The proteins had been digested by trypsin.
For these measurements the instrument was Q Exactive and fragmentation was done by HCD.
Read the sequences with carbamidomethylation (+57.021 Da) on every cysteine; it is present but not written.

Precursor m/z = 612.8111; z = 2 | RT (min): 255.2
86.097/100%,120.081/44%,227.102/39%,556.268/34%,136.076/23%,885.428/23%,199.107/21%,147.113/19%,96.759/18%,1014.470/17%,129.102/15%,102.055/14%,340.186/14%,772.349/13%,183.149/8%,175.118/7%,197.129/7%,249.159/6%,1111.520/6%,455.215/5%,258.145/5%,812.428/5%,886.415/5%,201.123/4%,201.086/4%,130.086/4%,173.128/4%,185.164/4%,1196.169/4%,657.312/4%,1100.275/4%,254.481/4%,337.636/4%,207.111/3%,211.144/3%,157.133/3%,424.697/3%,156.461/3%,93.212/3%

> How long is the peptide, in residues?
Residues: 10.

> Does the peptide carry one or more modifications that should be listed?
None.

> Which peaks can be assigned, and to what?
147.113 [y1 +K] | 657.312 [y5] | 772.349 [y6 +D] | 885.428 [y7 +I] | 1014.470 [y8 +E] | 1111.520 [y9 +P] | 556.268 [y9 2+] | 211.144 [b2 +IP] | 340.186 [b3 +E] | 129.102 [y1-H2O] | 130.086 [y1-NH3] | 258.145 [y2-H2O] | 183.149 [a2] | 199.107 [internal PE-CO] | 227.102 [internal PE] | 455.215 [internal PEID] | 86.097 [Imm-L/I] | 102.055 [Imm-E] | 120.081 [Imm-F]

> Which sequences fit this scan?
IPEIDSFFEK (prob. 99%)

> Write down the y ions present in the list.
y1, y5, y6, y7, y8 and y9.

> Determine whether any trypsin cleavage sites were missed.
None.